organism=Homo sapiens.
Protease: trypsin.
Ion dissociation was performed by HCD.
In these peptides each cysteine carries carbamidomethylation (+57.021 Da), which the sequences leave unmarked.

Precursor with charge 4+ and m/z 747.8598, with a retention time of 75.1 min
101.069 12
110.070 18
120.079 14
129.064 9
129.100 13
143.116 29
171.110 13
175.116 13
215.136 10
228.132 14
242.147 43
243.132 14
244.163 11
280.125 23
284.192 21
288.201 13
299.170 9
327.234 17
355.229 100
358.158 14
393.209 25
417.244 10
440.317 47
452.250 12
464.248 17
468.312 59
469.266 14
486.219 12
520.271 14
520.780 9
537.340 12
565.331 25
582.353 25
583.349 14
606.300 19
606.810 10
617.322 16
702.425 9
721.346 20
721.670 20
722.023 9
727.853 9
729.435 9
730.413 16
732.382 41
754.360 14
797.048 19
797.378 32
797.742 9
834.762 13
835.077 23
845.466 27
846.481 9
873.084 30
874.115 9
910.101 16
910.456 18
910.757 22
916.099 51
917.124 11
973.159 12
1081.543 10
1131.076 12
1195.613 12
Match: AGLEDLQ(deam)VAFRAFDQDGDGHITVDELR
Probability: 50%
Competing matches: AGLEDLQVAFRAFDQDGDGHITVDELR via the M+1 peak [35%]; AGLEDLQVAFRAFDQ(deam)DGDGHITVDELR [15%]
Protein match: Calmodulin-like protein 5 (CALML5, Q9NZT1); Protein positions: 78-104; Neutral mass: 2987.410 Da
Peak annotations, taking the likeliest candidate:
101.069 12 a2
110.070 18 imm. H
120.079 14 imm. F
129.064 9 b2
129.100 13 n/a
143.116 29 n/a
171.110 13 n/a
175.116 13 y1
215.136 10 n/a
228.132 14 n/a
242.147 43 b3
243.132 14 n/a
244.163 11 n/a
280.125 23 n/a
284.192 21 n/a
288.201 13 y2
299.170 9 n/a
327.234 17 n/a
355.229 100 n/a
358.158 14 int. LED
393.209 25 n/a
417.244 10 y3
440.317 47 n/a
452.250 12 n/a
464.248 17 n/a
468.312 59 n/a
469.266 14 n/a
486.219 12 b5
520.271 14 y9++
520.780 9 n/a
537.340 12 n/a
565.331 25 n/a
582.353 25 n/a
583.349 14 n/a
606.300 19 y11++
606.810 10 n/a
617.322 16 n/a
702.425 9 n/a
721.346 20 y19+++
721.670 20 n/a
722.023 9 n/a
727.853 9 y13++
729.435 9 n/a
730.413 16 n/a
732.382 41 y6
754.360 14 y20+++
797.048 19 n/a
797.378 32 y21+++
797.742 9 n/a
834.762 13 n/a
835.077 23 y22+++
845.466 27 y7
846.481 9 n/a
873.084 30 n/a
874.115 9 n/a
910.101 16 n/a
910.456 18 n/a
910.757 22 n/a
916.099 51 n/a
917.124 11 n/a
973.159 12 n/a
1081.543 10 n/a
1131.076 12 n/a
1195.613 12 n/a